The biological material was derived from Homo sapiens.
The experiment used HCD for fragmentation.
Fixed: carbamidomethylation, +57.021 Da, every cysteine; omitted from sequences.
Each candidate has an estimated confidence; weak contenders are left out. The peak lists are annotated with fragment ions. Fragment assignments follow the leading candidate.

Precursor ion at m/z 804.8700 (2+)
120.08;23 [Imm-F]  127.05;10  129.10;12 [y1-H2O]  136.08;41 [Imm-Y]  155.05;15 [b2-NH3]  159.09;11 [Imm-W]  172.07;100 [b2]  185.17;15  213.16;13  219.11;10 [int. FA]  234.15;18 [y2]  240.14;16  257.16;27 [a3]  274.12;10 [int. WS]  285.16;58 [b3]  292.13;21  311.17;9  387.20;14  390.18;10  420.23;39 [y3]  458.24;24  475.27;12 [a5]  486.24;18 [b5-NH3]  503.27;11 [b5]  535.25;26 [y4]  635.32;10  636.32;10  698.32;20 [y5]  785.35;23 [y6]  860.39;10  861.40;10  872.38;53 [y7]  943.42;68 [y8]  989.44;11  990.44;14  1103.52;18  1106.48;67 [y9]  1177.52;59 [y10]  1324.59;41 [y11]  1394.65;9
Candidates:
#1 GNIFAYASSYDWSK (90%)
PTMs: none
Molecular formula: C75H101N17O23
Monoisotopic mass: 1607.7256 Da
Precursor error: -0.1 ppm
Matched intensity: 77%
Bonds covered: 11 of 13